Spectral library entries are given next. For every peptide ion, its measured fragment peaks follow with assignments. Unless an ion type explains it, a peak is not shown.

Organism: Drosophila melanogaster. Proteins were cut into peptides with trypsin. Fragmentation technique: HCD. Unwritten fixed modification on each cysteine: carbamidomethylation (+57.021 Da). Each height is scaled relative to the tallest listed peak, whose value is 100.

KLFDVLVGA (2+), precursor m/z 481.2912
120.081 : 18 Imm-F
129.066 : 7 y2-H2O
129.103 : 23 int(VG-CO)
147.077 : 100 y2
157.098 : 12 int(VG)
185.165 : 10 int(VL-CO)
213.160 : 8 int(VL)
246.146 : 15 y3
362.172 : 12 int(FDV)
376.188 : 6 int(LFD)
389.255 : 8 b3
475.256 : 12 int(LFDV)
486.274 : 7 b4-H2O
504.283 : 11 b4
575.357 : 8 a5
585.341 : 6 b5-H2O
603.352 : 42 b5
688.442 : 17 a6
698.424 : 10 b6-H2O
716.437 : 62 b6
787.510 : 8 a7
815.508 : 17 b7
ID confidence: confident

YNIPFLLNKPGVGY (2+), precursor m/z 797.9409
120.081 : 14 Imm-F
136.076 : 37 Imm-Y
217.135 : 15 int(PF-CO)
239.104 : 3 y2
243.146 : 6 int(NK)
245.129 : 19 int(PF)
250.120 : 7 a2
254.151 : 4 int(PGV)
261.088 : 13 b2-NH3
278.115 : 100 b2
356.230 : 3 int(LNK)
358.214 : 22 int(IPF)
391.199 : 7 b3
471.298 : 9 int(IPFL)
492.247 : 21 y5
585.343 : 7 int(PFLLN)
602.842 : 4 y11 2+
620.343 : 8 y6
713.438 : 14 int(PFLLNK)
734.385 : 12 y7
847.471 : 14 y8
960.556 : 12 y9
1107.625 : 6 y10
1204.677 : 23 y11
ID confidence: confident